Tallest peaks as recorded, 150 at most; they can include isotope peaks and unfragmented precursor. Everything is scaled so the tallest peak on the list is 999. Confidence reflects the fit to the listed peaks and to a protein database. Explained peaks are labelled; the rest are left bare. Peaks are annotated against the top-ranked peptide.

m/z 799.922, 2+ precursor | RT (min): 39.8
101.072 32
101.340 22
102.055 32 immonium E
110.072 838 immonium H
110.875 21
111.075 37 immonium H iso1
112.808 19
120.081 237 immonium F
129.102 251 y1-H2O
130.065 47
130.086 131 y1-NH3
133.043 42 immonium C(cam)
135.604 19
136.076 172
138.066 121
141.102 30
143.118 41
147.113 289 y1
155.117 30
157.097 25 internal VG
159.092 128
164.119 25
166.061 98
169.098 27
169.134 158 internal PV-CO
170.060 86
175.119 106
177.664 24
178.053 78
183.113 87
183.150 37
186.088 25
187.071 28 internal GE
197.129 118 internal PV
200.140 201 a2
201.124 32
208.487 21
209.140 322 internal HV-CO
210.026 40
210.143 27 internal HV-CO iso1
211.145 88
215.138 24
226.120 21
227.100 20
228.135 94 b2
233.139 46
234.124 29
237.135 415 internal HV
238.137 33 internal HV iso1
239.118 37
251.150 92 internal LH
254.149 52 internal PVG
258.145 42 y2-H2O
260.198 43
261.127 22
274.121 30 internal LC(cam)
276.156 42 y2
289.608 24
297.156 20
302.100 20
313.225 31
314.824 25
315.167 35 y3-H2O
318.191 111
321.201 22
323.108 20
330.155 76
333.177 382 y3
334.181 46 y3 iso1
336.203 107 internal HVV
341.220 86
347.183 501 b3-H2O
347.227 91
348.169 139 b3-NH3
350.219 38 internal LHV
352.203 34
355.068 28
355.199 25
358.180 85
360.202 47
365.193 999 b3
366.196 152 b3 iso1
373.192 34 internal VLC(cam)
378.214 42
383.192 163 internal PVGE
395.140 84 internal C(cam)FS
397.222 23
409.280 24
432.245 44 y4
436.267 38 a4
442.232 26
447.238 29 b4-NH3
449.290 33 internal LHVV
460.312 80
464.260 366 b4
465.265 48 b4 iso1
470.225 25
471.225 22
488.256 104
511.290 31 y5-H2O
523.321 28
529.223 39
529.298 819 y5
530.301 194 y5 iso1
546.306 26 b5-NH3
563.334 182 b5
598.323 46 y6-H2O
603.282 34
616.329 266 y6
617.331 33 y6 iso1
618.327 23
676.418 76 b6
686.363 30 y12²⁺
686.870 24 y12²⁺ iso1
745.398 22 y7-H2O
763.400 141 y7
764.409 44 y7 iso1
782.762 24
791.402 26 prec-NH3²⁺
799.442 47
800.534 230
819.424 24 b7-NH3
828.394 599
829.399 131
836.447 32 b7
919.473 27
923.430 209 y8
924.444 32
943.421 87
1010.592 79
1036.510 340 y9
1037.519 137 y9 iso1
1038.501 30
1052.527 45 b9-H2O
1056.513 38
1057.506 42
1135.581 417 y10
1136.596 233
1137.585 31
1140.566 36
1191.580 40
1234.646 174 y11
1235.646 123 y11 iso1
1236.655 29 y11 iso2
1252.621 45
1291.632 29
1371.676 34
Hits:
- NLHVVLC(cam)FSPVGEK (prob. 99%)
Modifications: carbamidomethylation on C7 | Formula: C72H115N19O20S | Monoisotopic mass: 1597.8286 Da | Taxon: Homo sapiens | Residues the ladder does not order: N1-L2

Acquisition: The analysed material came from Homo sapiens. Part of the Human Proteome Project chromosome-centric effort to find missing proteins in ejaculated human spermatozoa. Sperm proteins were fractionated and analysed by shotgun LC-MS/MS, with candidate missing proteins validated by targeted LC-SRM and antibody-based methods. The sample: material: ejaculated spermatozoa. Protein digestion was performed with trypsin. The fragments were produced by HCD.